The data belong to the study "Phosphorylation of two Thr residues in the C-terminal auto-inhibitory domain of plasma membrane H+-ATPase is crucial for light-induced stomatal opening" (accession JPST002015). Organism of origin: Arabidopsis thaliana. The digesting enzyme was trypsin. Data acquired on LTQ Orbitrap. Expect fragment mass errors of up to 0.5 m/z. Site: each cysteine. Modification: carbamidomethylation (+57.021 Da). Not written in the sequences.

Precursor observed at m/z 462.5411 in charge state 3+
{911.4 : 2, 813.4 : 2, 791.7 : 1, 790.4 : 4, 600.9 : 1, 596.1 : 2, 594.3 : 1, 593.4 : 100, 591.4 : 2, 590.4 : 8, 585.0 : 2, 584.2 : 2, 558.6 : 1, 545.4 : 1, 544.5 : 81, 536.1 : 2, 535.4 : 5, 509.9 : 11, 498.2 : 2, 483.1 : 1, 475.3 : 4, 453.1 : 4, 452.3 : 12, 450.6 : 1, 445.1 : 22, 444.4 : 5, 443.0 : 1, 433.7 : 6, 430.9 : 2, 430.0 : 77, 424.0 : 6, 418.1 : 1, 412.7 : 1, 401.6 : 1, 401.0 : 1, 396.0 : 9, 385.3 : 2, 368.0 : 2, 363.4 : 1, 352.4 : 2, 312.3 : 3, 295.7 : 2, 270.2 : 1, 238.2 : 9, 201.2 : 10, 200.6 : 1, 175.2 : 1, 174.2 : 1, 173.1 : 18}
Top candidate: SLS(+79.97)DISLDYHR, 99%
Modifications: phosphorylation on S3; Chemical formula: C56H89N16O23P; Monoisotopic mass: 1384.6024 Da; Precursor error: -0.7 ppm; Backbone bonds with an ion: 9 of 10; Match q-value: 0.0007; Neutral mass: 1384.601 Da; Order not shown by the fragments: H10-R11
Marked peaks:
a2 173.1
b2 201.2
y3^2 238.2
y4^2 295.7
y2 312.3
y5^2 352.4
y6^2 or y9^3 396.0
p-H3PO4^3 430.0
y10^3 433.7
y7^2 452.3
y3 475.3
y8^2 509.9
y9-H3PO4^2 544.5
y9-H2O^2 584.2
y4 590.4
y4 13C 591.4
y9^2 593.4
y6 790.4
b8-H3PO4 813.4
b8 911.4